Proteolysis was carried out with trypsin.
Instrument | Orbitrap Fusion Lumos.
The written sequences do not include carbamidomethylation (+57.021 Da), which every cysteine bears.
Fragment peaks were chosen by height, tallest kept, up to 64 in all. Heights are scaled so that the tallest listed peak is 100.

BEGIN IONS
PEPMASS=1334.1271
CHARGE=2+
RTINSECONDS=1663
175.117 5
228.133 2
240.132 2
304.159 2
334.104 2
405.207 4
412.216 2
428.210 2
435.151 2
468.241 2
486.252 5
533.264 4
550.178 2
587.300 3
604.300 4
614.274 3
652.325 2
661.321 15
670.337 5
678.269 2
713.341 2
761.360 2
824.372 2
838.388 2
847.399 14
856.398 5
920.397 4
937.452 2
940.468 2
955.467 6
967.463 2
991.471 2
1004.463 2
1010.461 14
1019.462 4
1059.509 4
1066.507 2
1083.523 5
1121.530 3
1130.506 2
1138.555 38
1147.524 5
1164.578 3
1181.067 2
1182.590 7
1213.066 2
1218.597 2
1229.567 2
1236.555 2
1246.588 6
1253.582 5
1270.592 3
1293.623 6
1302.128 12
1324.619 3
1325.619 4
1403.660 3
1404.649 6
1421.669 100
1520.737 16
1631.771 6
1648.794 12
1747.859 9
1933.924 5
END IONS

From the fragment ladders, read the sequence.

The neutral mass is 2666.240 Da for the 2+ precursor at m/z 1334.1271.

The y ions, taken from the C-terminus, build up from water plus a proton (19.018):
y1 175.117: +156.099 = R
y2 304.159: +129.042 = E
y3 405.207: +101.048 = T
y4 533.264: +128.057 = Q
y5 604.300: +71.036 = A
y6 661.321: +57.021 = G
y7 847.399: +186.078 = W
y8 1010.461: +163.062 = Y
y9 1138.555: +128.094 = K
y10 1253.582: +115.027 = D
y11 1324.619: +71.037 = A
y12 1421.669: +97.050 = P
y13 1520.737: +99.068 = V
y14 1648.794: +128.057 = Q
y15 1747.859: +99.065 = V
y 1933.924: +186.065 = maybe W, or A + D, or E + G; order not shown
MH+ minus the last y ion: 733.32 = an unresolved gap

b ions read from the N-terminal end; the starting point is a proton (1.007):
b 486.252: +485.245 = an unresolved gap
b 587.300: +101.048 = T
b 920.397: +333.097 = maybe M(+15.99) + W; order not shown
b 1019.462: +99.065 = V
b 1147.524: +128.062 = Q
b 1246.588: +99.064 = V

From b 587.300, y 1933.924 and the neutral mass: 147.03 = M(+15.99)

These singly charged ions give only part of the sequence: <485.245>TM(+15.99)<186.065>VQVPADKYWGAQTER.

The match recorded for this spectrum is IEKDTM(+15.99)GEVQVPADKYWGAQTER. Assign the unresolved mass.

485.245: IEKD, 485.249 by calculation
186.065: GE, 186.064 by calculation
Its calculated mass is 2666.265 Da, and the precursor gives 2666.240.

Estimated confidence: 0.99
Ion assignments: {"y1": 175.117, "y2": 304.159, "y3": 405.207, "y4": 533.264, "y5": 604.300, "y6": 661.321, "y7": 847.399, "y8": 1010.461, "y9": 1138.555, "y10": 1253.582, "y11": 1324.619, "y12": 1421.669, "y13": 1520.737, "y14": 1648.794, "y15": 1747.859, "y17": 1933.924, "y17^2": 967.463, "y21^2": 1213.066, "b4": 486.252, "b5": 587.300, "b8": 920.397, "b9": 1019.462, "b10": 1147.524, "b11": 1246.588, "y9-17": 1121.530, "y10-17": 1236.555, "y12-18": 1403.660, "y12-17": 1404.649, "y14-17": 1631.771, "y21-64^2": 1181.067, "b4-18": 468.241, "b6-64": 670.337, "b8-64": 856.398, "b9-64": 955.467, "b10-64": 1083.523, "b11-64": 1182.590, "b11-17": 1229.567, "a9": 991.471, "a11": 1218.597, "parent-64^2": 1302.128, "parent-17^2": 1325.619, "int(VQ)": 228.133, "int(M(+15.99)GE)": 334.104, "int(PADK)": 412.216, "int(TM(+15.99)GE)": 435.151, "int(PADKYW)": 761.360}